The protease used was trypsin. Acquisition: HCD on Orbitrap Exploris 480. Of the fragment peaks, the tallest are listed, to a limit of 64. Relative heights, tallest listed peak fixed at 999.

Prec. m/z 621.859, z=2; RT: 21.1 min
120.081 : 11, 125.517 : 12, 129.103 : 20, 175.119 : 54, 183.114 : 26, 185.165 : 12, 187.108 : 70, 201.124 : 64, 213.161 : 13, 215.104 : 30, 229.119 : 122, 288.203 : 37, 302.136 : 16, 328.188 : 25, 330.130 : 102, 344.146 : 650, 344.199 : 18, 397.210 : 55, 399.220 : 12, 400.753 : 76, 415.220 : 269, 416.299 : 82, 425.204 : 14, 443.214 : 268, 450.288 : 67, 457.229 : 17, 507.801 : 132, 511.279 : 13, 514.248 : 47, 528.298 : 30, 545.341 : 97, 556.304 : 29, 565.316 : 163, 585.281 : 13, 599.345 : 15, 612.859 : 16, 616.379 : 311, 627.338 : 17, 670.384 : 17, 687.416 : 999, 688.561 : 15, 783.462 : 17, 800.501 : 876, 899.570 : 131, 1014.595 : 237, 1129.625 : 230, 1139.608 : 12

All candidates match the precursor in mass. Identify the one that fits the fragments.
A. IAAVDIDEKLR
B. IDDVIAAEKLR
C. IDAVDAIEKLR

B. Matched b and y ions: 6 for A, 19 for B and 12 for C.

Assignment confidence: confident
Peak labels:
175.119 y1
288.203 y2
416.299 y3
545.341 y4
616.379 y5
687.416 y6
800.501 y7
400.753 y7++
899.570 y8
450.288 y8++
1014.595 y9
507.801 y9++
1129.625 y10
565.316 y10++
229.119 b2
344.146 b3
443.214 b4
556.304 b5
627.338 b6
670.384 y6-NH3
425.204 b4-H2O
201.124 a2
415.220 a4
599.345 a6
185.165 internal VI-CO
187.108 internal DV-CO
213.161 internal VI
215.104 internal DV
328.188 internal DVI
330.130 internal DDV